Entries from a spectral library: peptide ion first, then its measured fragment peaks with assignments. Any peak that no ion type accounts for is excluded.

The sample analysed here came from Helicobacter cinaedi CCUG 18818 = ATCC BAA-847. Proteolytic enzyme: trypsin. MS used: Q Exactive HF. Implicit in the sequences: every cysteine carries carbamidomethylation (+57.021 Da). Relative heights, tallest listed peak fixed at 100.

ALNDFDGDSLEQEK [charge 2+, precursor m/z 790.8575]
m/z 157.13 intensité 100 a2+
m/z 1020.45 intensité 75 y9+
m/z 905.42 intensité 72 y8+
m/z 1167.52 intensité 49 y10+
m/z 185.13 intensité 45 b2+
m/z 733.37 intensité 44 y6+
m/z 230.08 intensité 44 int(ND)
m/z 129.10 intensité 43 y1-H2O+
m/z 533.26 intensité 34 y4+
m/z 404.21 intensité 25 y3+
m/z 120.08 intensité 23 Imm-F
m/z 387.19 intensité 23 y3-NH3+
m/z 1282.53 intensité 22 y11+
m/z 386.20 intensité 19 y3-H2O+
m/z 414.20 intensité 17 b4+
m/z 1396.59 intensité 17 y12+
m/z 377.15 intensité 16 int(NDF)
m/z 515.25 intensité 16 y4-H2O+
m/z 147.11 intensité 16 y1+
m/z 258.14 intensité 13 y2-H2O+
m/z 276.15 intensité 13 y2+
m/z 202.08 intensité 13 int(ND-CO)
m/z 646.34 intensité 11 y5+
m/z 243.13 intensité 10 int(LE)
m/z 258.11 intensité 10 int(EQ)
m/z 228.13 intensité 10 int(LN)
m/z 130.09 intensité 10 y1-NH3+
m/z 343.16 intensité 9 int(LND)
m/z 299.17 intensité 9 b3+
m/z 1002.43 intensité 8 y9-H2O+
m/z 492.17 intensité 8 int(NDFD)
m/z 215.14 intensité 7 int(LE-CO)
m/z 235.11 intensité 6 int(DF-CO)
m/z 1003.42 intensité 6 y9-NH3+
m/z 240.10 intensité 5 int(EQ-H2O)
m/z 263.10 intensité 5 int(DF)
Confidence: firm, 99%

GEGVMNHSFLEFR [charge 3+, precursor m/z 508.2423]
m/z 798.41 intensité 100 y6+
m/z 159.08 intensité 85 a2+
m/z 322.19 intensité 69 y2+
m/z 129.10 intensité 51 int(GV-CO)
m/z 187.07 intensité 47 b2+
m/z 711.38 intensité 47 y5+
m/z 110.07 intensité 38 Imm-H
m/z 935.47 intensité 37 y7+
m/z 1049.52 intensité 27 y8+
m/z 468.24 intensité 26 y7++
m/z 175.12 intensité 24 y1+
m/z 102.06 intensité 24 Imm-E
m/z 564.32 intensité 22 y4+
m/z 120.08 intensité 21 Imm-F
m/z 668.83 intensité 21 y11++
m/z 104.05 intensité 20 Imm-M
m/z 244.09 intensité 19 b3+
m/z 451.23 intensité 18 y3+
m/z 582.27 intensité 15 y9-NH3++
m/z 660.32 intensité 15 y11-NH3++
m/z 459.24 intensité 14 y7-H2O++
m/z 525.26 intensité 13 y8++
m/z 252.11 intensité 13 int(NH)
m/z 590.78 intensité 13 y9++
m/z 1180.55 intensité 12 y9+
m/z 305.16 intensité 10 y2-NH3+
m/z 516.75 intensité 8 y8-NH3++
m/z 158.09 intensité 7 y1-NH3+
m/z 157.10 intensité 7 int(GV)
m/z 225.10 intensité 6 int(HS)
m/z 1032.49 intensité 6 y8-NH3+
m/z 246.09 intensité 6 int(MN)
m/z 640.32 intensité 6 y10++
Confidence: firm, 99%

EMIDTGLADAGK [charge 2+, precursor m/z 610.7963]
m/z 233.10 intensité 100 a2+
m/z 847.42 intensité 94 y9+
m/z 631.34 intensité 70 y7+
m/z 732.39 intensité 67 y8+
m/z 275.17 intensité 60 y3+
m/z 261.09 intensité 51 b2+
m/z 461.24 intensité 47 y5+
m/z 390.20 intensité 46 y4+
m/z 960.50 intensité 43 y10+
m/z 829.41 intensité 32 y9-H2O+
m/z 129.10 intensité 30 y1-H2O+
m/z 204.13 intensité 25 y2+
m/z 229.12 intensité 24 int(ID)
m/z 243.08 intensité 19 b2-H2O+
m/z 574.32 intensité 18 y6+
m/z 217.08 intensité 16 int(DT)
m/z 147.11 intensité 16 y1+
m/z 102.06 intensité 15 a1+
m/z 387.19 intensité 12 int(IDTG)
m/z 256.09 intensité 11 int(DTG-H2O)
m/z 274.10 intensité 9 int(DTG)
m/z 130.09 intensité 9 y1-NH3+
m/z 201.12 intensité 9 int(ID-CO)
m/z 186.12 intensité 8 y2-H2O+
m/z 356.16 intensité 8 b3-H2O+
m/z 357.17 intensité 7 int(GLAD)
m/z 189.09 intensité 7 int(DT-CO)
m/z 942.49 intensité 7 y10-H2O+
m/z 330.17 intensité 7 int(IDT)
m/z 714.38 intensité 7 y8-H2O+
m/z 943.47 intensité 6 y10-NH3+
m/z 272.16 intensité 6 int(TGL)
Confidence: firm, 99%

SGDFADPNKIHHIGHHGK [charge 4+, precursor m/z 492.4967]
m/z 120.08 intensité 100 Imm-F
m/z 687.88 intensité 73 y12++
m/z 235.11 intensité 70 int(DF-CO)
m/z 145.06 intensité 54 b2+
m/z 110.07 intensité 52 Imm-H
m/z 117.07 intensité 45 a2+
m/z 341.19 intensité 34 y3+
m/z 129.10 intensité 33 y1-H2O+
m/z 260.09 intensité 32 b3+
m/z 785.41 intensité 28 y7+
m/z 922.47 intensité 26 y8+
m/z 535.27 intensité 25 y5+
m/z 263.10 intensité 24 int(DF)
m/z 648.36 intensité 24 y6+
m/z 745.39 intensité 22 y13++
m/z 459.25 intensité 22 y12+++ M+1
m/z 1035.56 intensité 21 y9+
m/z 458.92 intensité 20 y12+++
m/z 639.35 intensité 19 y11++
m/z 679.37 intensité 18 y12-NH3++
m/z 204.13 intensité 16 y2+
m/z 393.21 intensité 16 y7++
m/z 334.14 intensité 11 int(DFA)
m/z 275.13 intensité 11 int(HH)
m/z 340.19 intensité 10 int(PNK)
m/z 195.09 intensité 10 int(GH)
m/z 590.34 intensité 10 int(PNKIH)
m/z 453.28 intensité 9 int(PNKI)
m/z 147.11 intensité 9 y1+
m/z 187.07 intensité 8 int(AD)
m/z 127.05 intensité 7 b2-H2O+
Confidence: firm, 99%